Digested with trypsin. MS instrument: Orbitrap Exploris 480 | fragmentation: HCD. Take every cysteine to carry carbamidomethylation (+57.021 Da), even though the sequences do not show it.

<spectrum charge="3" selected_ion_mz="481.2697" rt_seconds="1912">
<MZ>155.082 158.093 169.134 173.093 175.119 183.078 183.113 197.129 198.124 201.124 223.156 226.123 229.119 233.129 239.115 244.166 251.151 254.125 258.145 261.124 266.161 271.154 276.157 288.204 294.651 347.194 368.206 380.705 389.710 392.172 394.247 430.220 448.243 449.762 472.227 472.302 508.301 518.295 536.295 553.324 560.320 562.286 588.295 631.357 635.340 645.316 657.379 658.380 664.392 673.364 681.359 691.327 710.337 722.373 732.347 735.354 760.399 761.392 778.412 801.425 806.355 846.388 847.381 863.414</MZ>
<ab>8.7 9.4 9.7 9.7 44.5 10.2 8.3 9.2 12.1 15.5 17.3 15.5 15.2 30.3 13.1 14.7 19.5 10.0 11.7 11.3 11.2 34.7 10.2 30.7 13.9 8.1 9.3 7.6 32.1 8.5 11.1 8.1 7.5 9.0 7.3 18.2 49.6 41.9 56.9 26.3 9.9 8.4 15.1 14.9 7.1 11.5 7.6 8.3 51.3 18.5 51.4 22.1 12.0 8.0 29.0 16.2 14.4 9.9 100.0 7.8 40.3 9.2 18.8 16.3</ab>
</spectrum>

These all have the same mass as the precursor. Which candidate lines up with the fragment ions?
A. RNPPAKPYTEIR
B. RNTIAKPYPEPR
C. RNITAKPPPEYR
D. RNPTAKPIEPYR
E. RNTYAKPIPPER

A, that is, RNPPAKPYTEIR. b and y ions matched: 10 for A, 2 for B, 2 for C, 3 for D and 2 for E.

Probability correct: 99%
Ion assignments: y1+ (175.119) | y2+ (288.204) | y4+ (518.295) | y5+ (681.359) | y6+ (778.412) | y6++ (389.710) | b2+ (271.154) | b3+ (368.206) | b5+ (536.295) | b6+ (664.392) | y1-NH3+ (158.093) | y6-H2O+ (760.399) | y6-NH3+ (761.392) | y6-H2O++ (380.705) | b2-NH3+ (254.125) | a5+ (508.301) | internal PY-CO (233.129) | internal PY (261.124) | internal PPAK (394.247)